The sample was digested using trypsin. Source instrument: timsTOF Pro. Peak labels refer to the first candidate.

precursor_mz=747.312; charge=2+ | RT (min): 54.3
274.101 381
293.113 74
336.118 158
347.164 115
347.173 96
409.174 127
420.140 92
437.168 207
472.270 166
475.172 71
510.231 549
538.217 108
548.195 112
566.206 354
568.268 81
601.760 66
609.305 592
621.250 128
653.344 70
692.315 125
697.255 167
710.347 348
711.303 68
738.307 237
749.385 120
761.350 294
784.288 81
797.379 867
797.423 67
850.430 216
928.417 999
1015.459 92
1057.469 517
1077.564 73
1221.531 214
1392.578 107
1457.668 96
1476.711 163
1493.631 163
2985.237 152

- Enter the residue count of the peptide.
  A total of 13 residues.

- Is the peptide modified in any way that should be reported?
  No modification to report.

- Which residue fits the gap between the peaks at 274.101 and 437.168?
  A residue mass of 163.063, that of tyrosine (Y), matches the observed gap of 163.067.

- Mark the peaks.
  347.164 [y3 +GDR], 510.231 [y4 +Y], 609.305 [y5 +V], 710.347 [y6 +T], 797.379 [y7 +S], 928.417 [y8 +M], 1057.469 [y9 +E], 1392.578 [y12 +GDY], 274.101 [b3 +TGD], 437.168 [b4 +Y], 566.206 [b5 +E], 697.255 [b6 +M], 784.288 [b7 +S], 601.760 [y10-H2O++], 548.195 [b5-H2O], 409.174 [a4], 538.217 [a5], 738.307 [p-H2O++], 1493.631 [p], 293.113 [int. YE], 336.118 [int. GDY]

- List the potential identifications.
  TGDYEMSTVYGDR
P(correct): 99%

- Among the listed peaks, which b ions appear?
  b3, b4, b5, b6 and b7.

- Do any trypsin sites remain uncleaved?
  No.

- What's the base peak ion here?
  That's y8 at m/z 928.417, in other words the last 8 residues (MSTVYGDR), charge 1+.